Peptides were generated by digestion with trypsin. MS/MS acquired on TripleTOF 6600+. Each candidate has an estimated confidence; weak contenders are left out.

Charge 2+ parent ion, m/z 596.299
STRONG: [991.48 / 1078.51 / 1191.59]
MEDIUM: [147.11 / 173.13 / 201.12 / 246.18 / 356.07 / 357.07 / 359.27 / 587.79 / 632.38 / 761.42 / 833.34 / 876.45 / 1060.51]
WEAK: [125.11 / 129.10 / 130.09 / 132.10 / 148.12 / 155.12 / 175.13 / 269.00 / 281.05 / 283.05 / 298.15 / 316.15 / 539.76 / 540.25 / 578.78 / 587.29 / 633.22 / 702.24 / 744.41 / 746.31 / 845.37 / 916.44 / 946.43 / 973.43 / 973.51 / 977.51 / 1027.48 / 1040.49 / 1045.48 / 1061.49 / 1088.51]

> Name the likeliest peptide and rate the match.
ISDDEC[Carbamidomethyl]ILVK, almost certain

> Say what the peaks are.
147.11 y_1 +K
246.18 y_2 +V
359.27 y_3 +L
632.38 y_5 +C[Carbamidomethyl]I
761.42 y_6 +E
876.45 y_7 +D
991.48 y_8 +D
1078.51 y_9 +S
539.76 y_9^2
201.12 b_2 +IS
316.15 b_3 +D
833.34 b_7
946.43 b_8 +L
1045.48 b_9 +V
129.10 y_1-H2O
130.09 y_1-NH3
744.41 y_6-NH3
1060.51 y_9-H2O
1061.49 y_9-NH3
702.24 b_6-H2O
1027.48 b_9-H2O
173.13 a_2
587.29 prec-H2O^2
587.79 prec-NH3^2
1191.59 prec

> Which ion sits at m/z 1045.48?
m/z 1045.48: b_9, the first 9 residues (ISDDECILV), charge 1+.

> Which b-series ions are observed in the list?
b2, b3, b7, b8 and b9.

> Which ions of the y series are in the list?
y1, y2, y3, y5, y6, y7, y8 and y9.